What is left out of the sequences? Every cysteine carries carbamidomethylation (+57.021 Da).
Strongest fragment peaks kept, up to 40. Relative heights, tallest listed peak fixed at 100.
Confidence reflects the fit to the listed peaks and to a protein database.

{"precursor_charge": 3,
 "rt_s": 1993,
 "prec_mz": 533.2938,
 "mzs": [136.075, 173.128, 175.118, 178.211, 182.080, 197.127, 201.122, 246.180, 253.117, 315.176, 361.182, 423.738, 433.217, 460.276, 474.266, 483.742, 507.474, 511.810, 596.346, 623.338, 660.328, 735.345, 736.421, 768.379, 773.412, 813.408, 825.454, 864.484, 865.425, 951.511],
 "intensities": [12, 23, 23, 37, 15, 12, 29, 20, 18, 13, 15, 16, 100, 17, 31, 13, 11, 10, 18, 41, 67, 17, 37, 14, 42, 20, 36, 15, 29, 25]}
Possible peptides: {"ASRPLATQLGELADR": 0.99}
Modified residues: none
Calculated mass: 1596.8584 Da
Matched intensity: 32%
Bonds covered: 7 of 14
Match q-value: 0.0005
Order not fixed by the main ion series: A1-R3, P4-A6, T7-Q8, G10-E11, A13-D14
What each peak is: 175.118 = y1, 315.176 = b3, 361.182 = y3, 474.266 = y4, 596.346 = b6, 660.328 = y6, 773.412 = y7, 825.454 = b8

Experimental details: Taxon: Mycolicibacterium smegmatis. The sample: material: cells; genotype: CarD-FLAG; treatment: anhydrotetracycline induction; dose: 1 ng/mL anhydrotetracycline; time: stationary phase (24 h); medium: Middlebrook 7H9 with 0.2% glycerol and 0.05% Tween 80; extract: anti-FLAG immunoprecipitation eluate. Proteolytic enzyme: trypsin. Fragmentation: HCD; instrument: Orbitrap Fusion Lumos.